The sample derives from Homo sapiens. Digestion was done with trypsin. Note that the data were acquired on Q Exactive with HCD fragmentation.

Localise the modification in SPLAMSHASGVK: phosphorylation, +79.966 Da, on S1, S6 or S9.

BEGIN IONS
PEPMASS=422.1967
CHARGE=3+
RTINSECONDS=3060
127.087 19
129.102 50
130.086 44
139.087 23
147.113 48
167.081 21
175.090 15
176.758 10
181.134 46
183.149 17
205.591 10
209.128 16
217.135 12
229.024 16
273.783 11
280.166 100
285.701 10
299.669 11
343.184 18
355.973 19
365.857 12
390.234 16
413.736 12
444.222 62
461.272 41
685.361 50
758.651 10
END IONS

The modification sits at S1, so the peptide is S(ph)PLAMSHASGVK. A fit to y7²⁺ at 343.184, y9²⁺ at 444.222 and y7 at 685.361 is obtained with S1 and not with S6. Ion evidence (y9²⁺ at 444.222, y5 at 461.272 and y7 at 685.361) fits S1, not S9.

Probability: 99%
What each peak is:
- 280.166: b3-H3PO4
- 444.222: y9²⁺
- 129.102: y1-H2O
- 685.361: y7
- 147.113: y1
- 130.086: y1-NH3
- 461.272: y5
- 167.081: b2-H3PO4
- 343.184: y7²⁺
- 390.234: y4
- 299.669: y6²⁺